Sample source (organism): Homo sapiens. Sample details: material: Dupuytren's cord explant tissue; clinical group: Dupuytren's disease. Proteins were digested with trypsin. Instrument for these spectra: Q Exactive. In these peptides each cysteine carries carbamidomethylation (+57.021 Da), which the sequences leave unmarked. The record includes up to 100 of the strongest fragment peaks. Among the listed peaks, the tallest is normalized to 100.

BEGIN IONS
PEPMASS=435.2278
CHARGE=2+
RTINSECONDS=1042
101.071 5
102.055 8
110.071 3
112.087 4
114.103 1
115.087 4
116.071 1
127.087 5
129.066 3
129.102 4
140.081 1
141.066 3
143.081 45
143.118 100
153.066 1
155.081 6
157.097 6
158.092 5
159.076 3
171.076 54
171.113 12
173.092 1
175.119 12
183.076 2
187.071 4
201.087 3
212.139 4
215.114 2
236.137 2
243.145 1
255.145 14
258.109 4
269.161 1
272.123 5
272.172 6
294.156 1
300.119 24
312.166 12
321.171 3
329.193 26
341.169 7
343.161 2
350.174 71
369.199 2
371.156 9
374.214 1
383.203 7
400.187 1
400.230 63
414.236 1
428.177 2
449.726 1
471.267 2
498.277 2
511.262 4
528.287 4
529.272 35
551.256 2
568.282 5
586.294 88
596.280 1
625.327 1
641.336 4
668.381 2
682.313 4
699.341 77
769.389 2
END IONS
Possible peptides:
* GLP[+15.9949]GEAGPR (high)
Calculated mass: 868.4403 Da; Precursor error: +0.9 ppm; Bond coverage: 7 of 8; Organism: Homo sapiens; Order taken from the database: G1-L2
Peak assignments: [(101.071, "internal-AG-CO"), (102.055, "immonium E"), (112.087, "immonium R-NH3"), (127.087, "internal-GP-CO"), (129.066, "internal-AG"), (143.081, "internal-P[+15.9949]G-CO"), (143.118, "a2"), (155.081, "internal-GP"), (158.092, "y1-NH3"), (159.076, "internal-GE-CO"), (171.076, "internal-P[+15.9949]G"), (171.113, "b2"), (173.092, "internal-EA-CO"), (175.119, "y1"), (183.076, "internal-EA-H2O"), (187.071, "internal-GE"), (201.087, "internal-EA"), (255.145, "y2-NH3"), (258.109, "internal-GEA"), (272.172, "y2"), (300.119, "internal-P[+15.9949]GE"), (312.166, "y3-NH3"), (329.193, "y3"), (341.169, "y7-H2O^2+"), (350.174, "y7^2+"), (371.156, "internal-P[+15.9949]GEA"), (383.203, "y4-NH3"), (400.230, "y4"), (428.177, "internal-P[+15.9949]GEAG"), (511.262, "y5-H2O"), (529.272, "y5"), (568.282, "y6-H2O"), (586.294, "y6"), (682.313, "y7-NH3"), (699.341, "y7")]